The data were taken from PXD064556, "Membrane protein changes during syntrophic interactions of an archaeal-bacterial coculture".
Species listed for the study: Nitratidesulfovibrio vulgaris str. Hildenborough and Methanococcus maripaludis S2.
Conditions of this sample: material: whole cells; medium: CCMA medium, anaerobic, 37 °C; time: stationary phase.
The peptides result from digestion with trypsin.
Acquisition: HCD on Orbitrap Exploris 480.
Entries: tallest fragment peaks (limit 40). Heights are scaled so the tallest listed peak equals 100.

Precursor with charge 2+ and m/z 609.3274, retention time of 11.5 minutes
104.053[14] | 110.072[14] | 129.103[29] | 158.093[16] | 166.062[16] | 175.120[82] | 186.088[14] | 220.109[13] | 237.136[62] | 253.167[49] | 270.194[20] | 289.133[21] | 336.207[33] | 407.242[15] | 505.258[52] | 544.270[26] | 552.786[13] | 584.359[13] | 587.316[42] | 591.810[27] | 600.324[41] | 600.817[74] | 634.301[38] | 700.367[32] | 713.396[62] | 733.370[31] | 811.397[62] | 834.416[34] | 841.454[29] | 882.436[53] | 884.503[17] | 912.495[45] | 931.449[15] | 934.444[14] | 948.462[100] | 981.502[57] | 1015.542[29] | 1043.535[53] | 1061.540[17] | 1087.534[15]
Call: LRNTVEQAMR
Confidence in the match: 99%
Lower-ranked matches: none in contention
Mods: none
Monoisotopic mass: 1216.6346 Da
Precursor mass error: +4.6 ppm
Matched intensity: 63%
Protein match: Phenylacetate-coenzyme A ligase (paaK-3, Q727W9)
Location: 23-32
Organism: Nitratidesulfovibrio vulgaris
Neutral mass: 1216.640 Da
Order taken from the database: none
Ions assigned:
175.120,y1
505.258,y4
634.301,y5
733.370,y6
834.416,y7
948.462,y8
552.786,y9^2+
270.194,b2
584.359,b5
713.396,b6
841.454,b7
912.495,b8
1043.535,b9
158.093,y1-17
289.133,y2-17
1087.534,y9-17
544.270,y9-17^2+
253.167,b2-17
884.503,a8
1015.542,a9
600.324,p-18^2+
600.817,p-17^2+
104.053,imm. M